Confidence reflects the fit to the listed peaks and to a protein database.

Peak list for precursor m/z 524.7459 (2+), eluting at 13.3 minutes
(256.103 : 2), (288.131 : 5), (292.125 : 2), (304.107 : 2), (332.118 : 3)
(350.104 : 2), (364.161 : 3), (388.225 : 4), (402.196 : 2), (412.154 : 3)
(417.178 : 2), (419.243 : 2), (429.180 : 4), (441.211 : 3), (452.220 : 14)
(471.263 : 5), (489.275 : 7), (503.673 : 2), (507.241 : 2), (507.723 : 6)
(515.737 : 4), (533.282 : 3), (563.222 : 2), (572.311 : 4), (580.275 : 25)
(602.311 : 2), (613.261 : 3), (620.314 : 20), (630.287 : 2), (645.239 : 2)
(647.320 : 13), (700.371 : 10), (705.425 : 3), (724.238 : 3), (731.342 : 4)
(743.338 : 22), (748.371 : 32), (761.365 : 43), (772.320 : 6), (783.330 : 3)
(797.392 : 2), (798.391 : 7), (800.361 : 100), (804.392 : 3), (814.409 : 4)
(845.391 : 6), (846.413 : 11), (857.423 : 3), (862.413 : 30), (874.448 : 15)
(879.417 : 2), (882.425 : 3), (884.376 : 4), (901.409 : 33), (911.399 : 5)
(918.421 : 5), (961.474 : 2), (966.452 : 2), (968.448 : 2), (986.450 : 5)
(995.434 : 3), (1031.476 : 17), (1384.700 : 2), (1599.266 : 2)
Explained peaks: 388.225 y3; 489.275 y4; 620.314 y5; 748.371 y6; 862.413 y7; 429.180 b3; 471.263 y4-H2O; 731.342 y6-NH3; 845.391 y7-NH3; 412.154 b3-NH3
Top hit: WNQMTVNR, 99%
Mods: none; Share of listed intensity explained: 21%; Cleavages seen: 5 of 7; Protein's organism: Periconia digitata; Order not fixed by the main ion series: V6-R8

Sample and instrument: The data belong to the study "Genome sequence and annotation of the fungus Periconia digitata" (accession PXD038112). organism=Periconia digitata. Sample conditions: strain: Y3 (CNCM I-4278); material: mycelium. The protease here was trypsin. Instrument | timsTOF Pro.